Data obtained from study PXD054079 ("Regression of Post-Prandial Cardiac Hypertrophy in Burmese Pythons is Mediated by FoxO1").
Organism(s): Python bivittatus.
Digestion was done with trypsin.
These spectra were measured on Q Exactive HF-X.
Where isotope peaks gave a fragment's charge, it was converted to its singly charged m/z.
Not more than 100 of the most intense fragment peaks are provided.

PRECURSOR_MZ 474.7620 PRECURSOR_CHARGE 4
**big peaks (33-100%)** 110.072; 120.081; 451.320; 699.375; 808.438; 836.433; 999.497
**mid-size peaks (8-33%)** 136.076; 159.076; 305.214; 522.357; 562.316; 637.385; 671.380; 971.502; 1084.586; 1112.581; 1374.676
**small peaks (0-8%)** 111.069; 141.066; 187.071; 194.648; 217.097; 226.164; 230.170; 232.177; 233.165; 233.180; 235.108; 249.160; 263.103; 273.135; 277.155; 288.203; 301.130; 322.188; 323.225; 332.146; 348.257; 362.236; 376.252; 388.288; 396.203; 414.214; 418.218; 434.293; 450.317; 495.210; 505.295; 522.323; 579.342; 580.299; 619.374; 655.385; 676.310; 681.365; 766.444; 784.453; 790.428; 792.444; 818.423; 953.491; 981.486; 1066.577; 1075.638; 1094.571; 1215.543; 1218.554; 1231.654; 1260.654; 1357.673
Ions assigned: {"451.320": "y_1", "226.164": "y_1 2+", "522.357": "y_2", "637.385": "y_3", "784.453": "y_4", "376.252": "b_1", "505.295": "b_2", "562.316": "b_3", "699.375": "b_4", "836.433": "b_5", "999.497": "b_6", "1112.581": "b_7", "1374.676": "b_9", "434.293": "y_1-NH3", "619.374": "y_3-H2O", "766.444": "y_4-H2O", "681.365": "b_4-H2O", "818.423": "b_5-H2O", "981.486": "b_6-H2O", "1094.571": "b_7-H2O", "348.257": "a_1", "671.380": "a_4", "808.438": "a_5", "971.502": "a_6", "1084.586": "a_7", "159.076": "int. EG-CO", "187.071": "int. EG", "235.108": "int. FD-CO", "249.160": "int. YL-CO", "263.103": "int. FD", "273.135": "int. HY-CO", "277.155": "int. YL", "301.130": "int. HY", "332.146": "int. GHH", "414.214": "int. HYL", "495.210": "int. GHHY", "110.072": "H immonium", "120.081": "F immonium", "136.076": "Y immonium", "305.214": "tag ion"}
Best candidate: (tmtpro)-AEGHHYLFDAK(tmtpro) - confident
Modified residues: a TMTpro tag on the N-terminus and a TMTpro tag on K11; Formula: C75[13C]14H132N18[15N]4O23; Precursor error: +0.1 ppm; Explained intensity: 92%; Bond coverage: 10 of 10; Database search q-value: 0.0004; Source protein: ATP synthase subunit b (ATP5PB, A0A9F2KV11); Order not shown by the fragments: none